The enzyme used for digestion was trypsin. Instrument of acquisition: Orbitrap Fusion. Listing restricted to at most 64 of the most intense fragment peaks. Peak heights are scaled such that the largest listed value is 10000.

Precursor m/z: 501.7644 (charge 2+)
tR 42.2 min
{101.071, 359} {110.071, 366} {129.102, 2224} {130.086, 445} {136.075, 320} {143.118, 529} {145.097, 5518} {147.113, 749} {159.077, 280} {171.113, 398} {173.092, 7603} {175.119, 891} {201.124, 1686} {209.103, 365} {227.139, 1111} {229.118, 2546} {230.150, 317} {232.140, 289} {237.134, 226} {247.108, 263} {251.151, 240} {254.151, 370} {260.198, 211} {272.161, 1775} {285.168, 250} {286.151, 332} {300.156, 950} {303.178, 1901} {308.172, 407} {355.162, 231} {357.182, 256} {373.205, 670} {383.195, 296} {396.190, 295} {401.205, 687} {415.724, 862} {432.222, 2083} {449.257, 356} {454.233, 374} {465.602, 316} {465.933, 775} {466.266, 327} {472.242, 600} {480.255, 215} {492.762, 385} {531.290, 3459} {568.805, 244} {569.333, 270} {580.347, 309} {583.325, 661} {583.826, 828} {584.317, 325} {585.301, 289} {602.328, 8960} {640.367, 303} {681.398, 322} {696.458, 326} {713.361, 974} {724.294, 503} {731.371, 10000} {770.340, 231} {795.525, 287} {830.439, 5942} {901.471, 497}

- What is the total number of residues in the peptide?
  A total of 9 residues.

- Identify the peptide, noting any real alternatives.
  TAVEAVEQR
Probability correct: 0.99

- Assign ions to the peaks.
  175.12 [y1], 303.18 [y2], 432.22 [y3], 531.29 [y4], 602.33 [y5], 731.37 [y6], 830.44 [y7], 415.72 [y7 2+], 901.47 [y8], 173.09 [b2], 272.16 [b3], 401.21 [b4], 472.24 [b5], 285.17 [y2-H2O], 286.15 [y2-NH3], 584.32 [y5-H2O], 585.30 [y5-NH3], 713.36 [y6-H2O], 357.18 [y6-H2O 2+], 254.15 [b3-H2O], 383.20 [b4-H2O], 454.23 [b5-H2O], 145.10 [a2], 492.76 [p-H2O 2+], 143.12 [int(AV-CO)], 171.11 [int(AV)], 201.12 [int(VE-CO)], 229.12 [int(VE)], 300.16 [int(AVE)], 101.07 [Imm-Q]
Further peaks fit a co-eluting peptide: VHAEDGDVTTGFKK, charge 3, m/z 501.92; its peaks: 147.11 [y1], 237.13 [b2], 308.17 [b3], 580.35 [y5], 681.40 [y6], 724.29 [b7]